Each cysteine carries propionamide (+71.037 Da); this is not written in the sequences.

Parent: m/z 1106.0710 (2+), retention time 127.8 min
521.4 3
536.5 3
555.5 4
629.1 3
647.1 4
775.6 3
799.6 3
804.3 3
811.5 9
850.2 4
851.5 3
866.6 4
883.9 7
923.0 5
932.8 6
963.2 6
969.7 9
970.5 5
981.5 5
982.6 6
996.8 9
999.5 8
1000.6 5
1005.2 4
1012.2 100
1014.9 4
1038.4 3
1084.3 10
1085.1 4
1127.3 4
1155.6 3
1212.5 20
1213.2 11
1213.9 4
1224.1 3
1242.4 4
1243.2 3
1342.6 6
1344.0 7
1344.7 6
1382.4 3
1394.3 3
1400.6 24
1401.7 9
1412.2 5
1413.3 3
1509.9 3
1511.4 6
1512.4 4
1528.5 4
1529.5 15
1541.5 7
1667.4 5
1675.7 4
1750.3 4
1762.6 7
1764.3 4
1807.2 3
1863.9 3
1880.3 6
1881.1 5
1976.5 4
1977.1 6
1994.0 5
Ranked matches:
1. TSPYSFQGMGADGLELLLLAK | 0.99
Mods: none
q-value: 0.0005
Neutral mass: 2210.127 Da
Fragment annotation:
mz,ion
799.6,y7
969.7,y9
1084.3,y10
1155.6,y11
1212.5,y12
1400.6,y14
1675.7,y16
1012.2,y19++
811.5,b7
999.5,b9
1127.3,b11
1242.4,b12
1541.5,b15
1994.0,b19
850.2,b8-H2O
1038.4,b10-H2O
1863.9,b18-NH3
970.5,y9 13C
1000.6,b9 13C
1085.1,y10 13C
1401.7,y14 13C

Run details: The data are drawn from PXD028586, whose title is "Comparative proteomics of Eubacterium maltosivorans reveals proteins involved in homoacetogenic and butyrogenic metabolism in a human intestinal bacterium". The sample derives from Eubacterium maltosivorans. Cells harvested at late exponential phase; in-stage-tip preparation with DTT reduction, acrylamide alkylation, on-tip trypsin digestion on C18 membranes; nanoLC-MS/MS on an LTQ-Orbitrap XL. Conditions of this sample: material: cells; time: late exponential phase. The enzyme used for digestion was trypsin. Fragmentation used: CID. Fragment tolerance: 0.5 m/z.